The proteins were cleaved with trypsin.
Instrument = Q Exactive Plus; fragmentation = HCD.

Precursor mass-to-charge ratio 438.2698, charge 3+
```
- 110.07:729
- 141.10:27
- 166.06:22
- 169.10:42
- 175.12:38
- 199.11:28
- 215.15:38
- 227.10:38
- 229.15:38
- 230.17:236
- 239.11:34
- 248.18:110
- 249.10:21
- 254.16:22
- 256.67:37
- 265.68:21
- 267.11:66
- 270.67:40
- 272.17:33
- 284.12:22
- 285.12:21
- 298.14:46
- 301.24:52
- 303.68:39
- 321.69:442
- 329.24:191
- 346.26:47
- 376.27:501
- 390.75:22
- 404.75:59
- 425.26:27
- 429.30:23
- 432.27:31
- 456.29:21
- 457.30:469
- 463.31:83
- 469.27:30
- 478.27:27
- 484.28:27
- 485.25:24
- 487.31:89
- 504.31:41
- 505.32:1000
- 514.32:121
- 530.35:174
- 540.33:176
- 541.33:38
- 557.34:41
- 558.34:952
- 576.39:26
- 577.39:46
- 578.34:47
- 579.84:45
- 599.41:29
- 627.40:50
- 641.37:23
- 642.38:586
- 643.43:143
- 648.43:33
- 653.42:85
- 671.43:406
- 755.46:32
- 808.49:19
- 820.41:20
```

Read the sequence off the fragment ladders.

Precursor at m/z 438.2698 and 3+, hence neutral mass 1311.788 Da.

The y-ion series, read from the C-terminus, with a start of 19.018 (water plus a proton):
y1 376.27: +357.25 = K(+229.16)
y2 505.32: +129.05 = E
y3 642.38: +137.06 = H
y4 755.46: +113.08 = L/I
Taking the last y ion from MH+ leaves 557.33 = a gap of unknown composition

In the b series, reading runs from the N-terminus and begins at a proton (1.007):
b1 329.24: +328.23 = V with the terminal +229.16
b2 457.30: +128.06 = Q
b3 558.34: +101.04 = T
b4 671.43: +113.09 = L/I
b5 808.49: +137.06 = H
MH+ - H2O - last b ion: 486.29 = possibly E + K(+229.16) (order not shown)

The peptide that matches is (+229.16)-VQTIHEK(+229.16), with a calculated mass of 1311.792 Da. The masses do not tell L from I, so that choice is not read from the ladders.

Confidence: secure, 99%
Fragment matches: 110.07 -> imm. H | 230.17 -> cleaved tag | 239.11 -> internal-HE-CO | 249.10 -> internal-HE-H2O | 267.11 -> internal-HE | 301.24 -> a1 | 321.69 -> y3(2+) | 329.24 -> b1 | 376.27 -> y1 | 404.75 -> b5(2+) | 429.30 -> a2 | 432.27 -> parent-H2O(3+) | 457.30 -> b2 | 469.27 -> b6(2+) | 484.28 -> y6-NH3(2+) | 487.31 -> y2-H2O | 505.32 -> y2 | 530.35 -> a3 | 540.33 -> b3-H2O | 558.34 -> b3 | 642.38 -> y3 | 643.43 -> a4 | 653.42 -> b4-H2O | 671.43 -> b4 | 755.46 -> y4 | 808.49 -> b5